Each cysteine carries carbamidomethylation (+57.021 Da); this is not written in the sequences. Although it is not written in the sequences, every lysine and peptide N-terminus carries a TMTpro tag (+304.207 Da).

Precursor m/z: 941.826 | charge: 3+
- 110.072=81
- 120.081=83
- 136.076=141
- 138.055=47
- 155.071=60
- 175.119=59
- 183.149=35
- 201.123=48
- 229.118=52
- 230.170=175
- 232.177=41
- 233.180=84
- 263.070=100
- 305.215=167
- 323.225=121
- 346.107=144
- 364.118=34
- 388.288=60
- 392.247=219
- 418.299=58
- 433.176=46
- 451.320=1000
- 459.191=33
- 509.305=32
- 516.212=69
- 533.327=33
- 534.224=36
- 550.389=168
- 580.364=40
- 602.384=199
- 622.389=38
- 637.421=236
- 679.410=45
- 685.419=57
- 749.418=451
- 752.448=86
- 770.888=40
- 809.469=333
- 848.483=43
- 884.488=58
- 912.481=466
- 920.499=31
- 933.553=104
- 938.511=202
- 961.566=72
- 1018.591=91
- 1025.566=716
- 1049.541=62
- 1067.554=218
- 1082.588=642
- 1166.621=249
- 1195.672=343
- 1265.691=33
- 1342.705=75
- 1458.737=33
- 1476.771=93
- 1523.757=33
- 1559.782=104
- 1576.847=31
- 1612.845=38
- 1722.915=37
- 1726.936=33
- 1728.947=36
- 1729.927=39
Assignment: SPIM[+15.9949]YLGLM[+15.9949]DTVVEEGDSVK
Probability: 99%
Modifications: oxidation on M4 and oxidation on M9
Formula: C111[13C]14H205N23[15N]4O41S2
Share of listed intensity explained: 79%
Order taken from the database: P2-I3, D10-T11
Peak identities: y1 at 451.320; y2 at 550.389; y3 at 637.421; y4 at 752.448; y5 at 809.469; y6 at 938.511; y7 at 1067.554; y8 at 1166.621; y9 at 1265.691; b1 at 392.247; b3 at 602.384; b4 at 749.418; b5 at 912.481; b6 at 1025.566; b7 at 1082.588; b8 at 1195.672; b9 at 1342.705; y6-H2O at 920.499; y7-H2O at 1049.541; b4-CH4SO at 685.419; b5-CH4SO at 848.483; b6-CH4SO at 961.566; b7-CH4SO at 1018.591; a5 at 884.488; int. TV at 201.123; int. VE at 229.118; int. M[+15.9949]D at 263.070; int. M[+15.9949]DT-H2O at 346.107; int. M[+15.9949]DT at 364.118; int. GLM[+15.9949]D at 433.176; imm(Y) at 136.076; whole tag at 305.215

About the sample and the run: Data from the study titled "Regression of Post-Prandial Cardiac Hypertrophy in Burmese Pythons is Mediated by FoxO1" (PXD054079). The sample was prepared from Python bivittatus. Experimental condition: material: heart ventricle tissue; mixed: pooled feeding timepoints (TMT multiplex). Enzyme: trypsin. Data were collected on Q Exactive HF-X. The peak lists were processed by MaxQuant, which moves fragments of known charge to their 1+ m/z.